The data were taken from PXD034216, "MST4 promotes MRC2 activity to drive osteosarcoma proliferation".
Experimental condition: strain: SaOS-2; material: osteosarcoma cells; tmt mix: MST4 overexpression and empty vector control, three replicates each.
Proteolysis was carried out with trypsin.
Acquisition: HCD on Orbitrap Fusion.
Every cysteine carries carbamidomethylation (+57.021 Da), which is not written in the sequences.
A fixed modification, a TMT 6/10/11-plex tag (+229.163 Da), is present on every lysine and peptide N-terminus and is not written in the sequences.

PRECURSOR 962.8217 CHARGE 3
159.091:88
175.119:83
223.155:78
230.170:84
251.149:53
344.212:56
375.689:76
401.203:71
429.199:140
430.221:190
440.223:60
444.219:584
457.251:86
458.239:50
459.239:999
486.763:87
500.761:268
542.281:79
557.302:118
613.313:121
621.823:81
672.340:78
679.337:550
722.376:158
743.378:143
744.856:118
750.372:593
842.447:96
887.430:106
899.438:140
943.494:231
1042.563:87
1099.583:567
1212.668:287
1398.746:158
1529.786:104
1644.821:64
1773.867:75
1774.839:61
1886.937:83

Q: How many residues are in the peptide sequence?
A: Number of residues: 25.

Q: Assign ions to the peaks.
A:
- 175.119: y1+ +R
- 457.251: y5+
- 672.340: y7+ +SQ
- 743.378: y8+ +A
- 842.447: y9+ +V
- 943.494: y10+ +T
- 1042.563: y11+ +V
- 1099.583: y12+ +G
- 1212.668: y13+ +L
- 1398.746: y14+ +W
- 1529.786: y15+ +M
- 1644.821: y16+ +D
- 1773.867: y17+ +E
- 1886.937: y18+ +I
- 344.212: b1+ +N
- 459.239: b2+ +D
- 613.313: b4+ +PG
- 750.372: b5+ +H
- 375.689: b5++
- 887.430: b6+ +H
- 444.219: b6++
- 500.761: b7++ +I
- 557.302: b8++ +I
- 621.823: b9++ +E
- 679.337: b10++ +D
- 744.856: b11++ +M
- 440.223: y5-NH3+
- 722.376: a5+
- 223.155: internal HI-CO
- 251.149: internal HI
- 429.199: internal PGHH
- 542.281: internal PGHHI
- 159.091: immonium W
- 230.170: tag ion

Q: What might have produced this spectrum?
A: {"NDPGHHIIEDMWLGVTVASQGPAGR": 0.99}